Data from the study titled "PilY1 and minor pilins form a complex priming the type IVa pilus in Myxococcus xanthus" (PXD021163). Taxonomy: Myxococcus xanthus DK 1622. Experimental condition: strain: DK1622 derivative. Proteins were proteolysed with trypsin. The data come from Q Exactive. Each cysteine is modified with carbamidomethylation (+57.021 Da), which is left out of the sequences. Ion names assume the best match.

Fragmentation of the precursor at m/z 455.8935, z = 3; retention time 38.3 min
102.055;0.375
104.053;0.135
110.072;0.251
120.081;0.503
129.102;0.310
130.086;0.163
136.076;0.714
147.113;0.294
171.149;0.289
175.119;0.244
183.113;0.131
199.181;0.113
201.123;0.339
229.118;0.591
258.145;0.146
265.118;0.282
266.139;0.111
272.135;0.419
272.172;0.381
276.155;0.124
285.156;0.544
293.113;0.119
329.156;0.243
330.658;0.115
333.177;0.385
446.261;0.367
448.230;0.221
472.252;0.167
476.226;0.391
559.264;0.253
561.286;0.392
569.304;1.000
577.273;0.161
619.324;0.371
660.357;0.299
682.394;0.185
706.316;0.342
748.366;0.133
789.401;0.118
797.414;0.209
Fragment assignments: 147.113: y1; 276.155: y2; 333.177: y3; 446.261: y4; 561.286: y5; 660.357: y6; 789.401: y7; 272.135: b2; 329.156: b3; 476.226: b4; 577.273: b5; 706.316: b6; 129.102: y1-H2O; 130.086: y1-NH3; 258.145: y2-H2O; 559.264: b5-H2O; 448.230: a4; 102.055: Imm-E; 120.081: Imm-F
Putative IDs:
* RDGFTEVDLGEK, almost certain, 99%
Mods: none | Formula: C58H92N16O22 | Mass error: +1.1 ppm | Bond coverage: 10 of 11 | Taxon: Myxococcus xanthus | Order not shown by the fragments: R1-D2